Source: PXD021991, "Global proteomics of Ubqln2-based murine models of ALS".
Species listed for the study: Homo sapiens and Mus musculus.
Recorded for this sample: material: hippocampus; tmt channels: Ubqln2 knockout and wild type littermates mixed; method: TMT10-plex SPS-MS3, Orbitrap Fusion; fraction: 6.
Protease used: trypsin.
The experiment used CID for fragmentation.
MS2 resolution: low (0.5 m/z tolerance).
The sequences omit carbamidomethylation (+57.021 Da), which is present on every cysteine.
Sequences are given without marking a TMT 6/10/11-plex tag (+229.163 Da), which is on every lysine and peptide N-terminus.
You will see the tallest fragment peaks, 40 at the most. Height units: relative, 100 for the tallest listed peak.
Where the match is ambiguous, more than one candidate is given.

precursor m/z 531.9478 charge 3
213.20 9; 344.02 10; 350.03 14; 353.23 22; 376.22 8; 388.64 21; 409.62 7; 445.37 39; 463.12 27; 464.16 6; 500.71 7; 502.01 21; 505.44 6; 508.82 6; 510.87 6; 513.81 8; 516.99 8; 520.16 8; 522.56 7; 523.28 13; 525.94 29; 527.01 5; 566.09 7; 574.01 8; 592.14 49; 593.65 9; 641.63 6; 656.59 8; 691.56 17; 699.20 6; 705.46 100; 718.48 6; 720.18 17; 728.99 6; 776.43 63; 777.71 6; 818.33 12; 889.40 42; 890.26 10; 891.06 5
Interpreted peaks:
376.22 y1
592.14 y3
818.33 y5
409.62 y5^2
889.40 y6
445.37 y6^2
705.46 b4
353.23 b4^2
776.43 b5
388.64 b5^2
502.01 b7^2
525.94 p-H2O^3
890.26 y6+i
Candidate: M(ox)VNDAEPDTK, probability 0.35
Neutral mass: 1592.822 Da